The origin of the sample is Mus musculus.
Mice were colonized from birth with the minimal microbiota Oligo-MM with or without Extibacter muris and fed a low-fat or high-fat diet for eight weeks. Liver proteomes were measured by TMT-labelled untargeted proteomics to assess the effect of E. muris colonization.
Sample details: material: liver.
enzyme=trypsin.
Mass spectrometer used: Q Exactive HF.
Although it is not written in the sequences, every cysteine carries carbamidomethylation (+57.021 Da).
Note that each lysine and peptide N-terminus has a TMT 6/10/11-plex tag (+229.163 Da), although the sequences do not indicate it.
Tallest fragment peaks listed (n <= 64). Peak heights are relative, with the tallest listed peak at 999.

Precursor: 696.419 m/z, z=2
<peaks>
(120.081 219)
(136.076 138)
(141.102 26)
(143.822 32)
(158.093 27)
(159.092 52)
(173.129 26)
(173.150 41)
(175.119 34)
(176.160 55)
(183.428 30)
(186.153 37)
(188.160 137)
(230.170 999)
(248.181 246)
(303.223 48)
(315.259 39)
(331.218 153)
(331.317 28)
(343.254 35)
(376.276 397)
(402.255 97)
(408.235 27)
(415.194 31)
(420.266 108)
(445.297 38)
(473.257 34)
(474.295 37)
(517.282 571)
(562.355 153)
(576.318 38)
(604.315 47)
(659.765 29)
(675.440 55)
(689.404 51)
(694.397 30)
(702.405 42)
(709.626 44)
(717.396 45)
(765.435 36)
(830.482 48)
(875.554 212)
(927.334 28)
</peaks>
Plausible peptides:
#1 ESASLLWK (0.95)
Modified residues: only the fixed ones
Monoisotopic mass: 1390.8226 Da
Intensity explained: 61%
Bonds covered: 5 of 7
Protein match: Protein transport protein Sec16A (Sec16a, E9QAT4)
Residues: 1547-1554
Residues whose order the peaks leave open: E1-A3
Fragment assignments:
<peaks>
(120.081 219) ?
(136.076 138) ?
(141.102 26) ?
(143.822 32) ?
(158.093 27) ?
(159.092 52) imm(W)
(173.129 26) ?
(173.150 41) ?
(175.119 34) ?
(176.160 55) ?
(183.428 30) ?
(186.153 37) ?
(188.160 137) ?
(230.170 999) intact tag
(248.181 246) ?
(303.223 48) ?
(315.259 39) ?
(331.218 153) a1
(331.317 28) ?
(343.254 35) ?
(376.276 397) y1
(402.255 97) ?
(408.235 27) ?
(415.194 31) ?
(420.266 108) ?
(445.297 38) ?
(473.257 34) ?
(474.295 37) ?
(517.282 571) b3
(562.355 153) y2
(576.318 38) a4
(604.315 47) b4
(659.765 29) ?
(675.440 55) y3
(689.404 51) a5
(694.397 30) ?
(702.405 42) ?
(709.626 44) ?
(717.396 45) b5
(765.435 36) ?
(830.482 48) b6
(875.554 212) y5
(927.334 28) ?
</peaks>